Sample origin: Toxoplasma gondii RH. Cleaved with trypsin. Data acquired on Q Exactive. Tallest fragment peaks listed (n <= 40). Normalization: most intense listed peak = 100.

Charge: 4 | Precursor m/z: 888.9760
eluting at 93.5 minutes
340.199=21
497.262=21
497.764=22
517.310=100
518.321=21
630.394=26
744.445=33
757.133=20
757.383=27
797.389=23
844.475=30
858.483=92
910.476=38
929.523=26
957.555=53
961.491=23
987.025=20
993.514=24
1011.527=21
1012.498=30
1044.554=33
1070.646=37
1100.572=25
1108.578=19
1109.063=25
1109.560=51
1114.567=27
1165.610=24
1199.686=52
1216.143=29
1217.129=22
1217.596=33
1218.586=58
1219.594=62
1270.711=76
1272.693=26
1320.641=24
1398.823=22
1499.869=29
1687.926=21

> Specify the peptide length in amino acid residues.
Residue count: 33.

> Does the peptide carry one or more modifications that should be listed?
Negative.

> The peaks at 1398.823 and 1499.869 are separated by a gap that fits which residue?
Delta = 101.046; match: threonine (T) (residue mass 101.048).

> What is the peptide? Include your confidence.
IVPNKQNNTLTIEDDGIGMTKAELVNNLGTIAR
Certainty: near certain

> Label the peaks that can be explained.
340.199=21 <internal-PNK>
497.262=21 <unassigned>
497.764=22 <unassigned>
517.310=100 <y5>
518.321=21 <unassigned>
630.394=26 <y6>
744.445=33 <y7>
757.133=20 <unassigned>
757.383=27 <unassigned>
797.389=23 <unassigned>
844.475=30 <y16 2+>
858.483=92 <y8>
910.476=38 <unassigned>
929.523=26 <y18 2+>
957.555=53 <y9>
961.491=23 <unassigned>
987.025=20 <y19 2+>
993.514=24 <unassigned>
1011.527=21 <unassigned>
1012.498=30 <unassigned>
1044.554=33 <y20 2+>
1070.646=37 <y10>
1100.572=25 <y21-NH3 2+>
1108.578=19 <unassigned>
1109.063=25 <y21 2+>
1109.560=51 <y21 2+ iso1>
1114.567=27 <unassigned>
1165.610=24 <y22 2+>
1199.686=52 <y11>
1216.143=29 <y23 2+>
1217.129=22 <unassigned>
1217.596=33 <unassigned>
1218.586=58 <unassigned>
1219.594=62 <unassigned>
1270.711=76 <y12>
1272.693=26 <y24 2+>
1320.641=24 <unassigned>
1398.823=22 <y13>
1499.869=29 <y14>
1687.926=21 <y16>

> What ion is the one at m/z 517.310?
The annotation at m/z 517.310 is y5, which stands for the last 5 residues (GTIAR), charge 1+.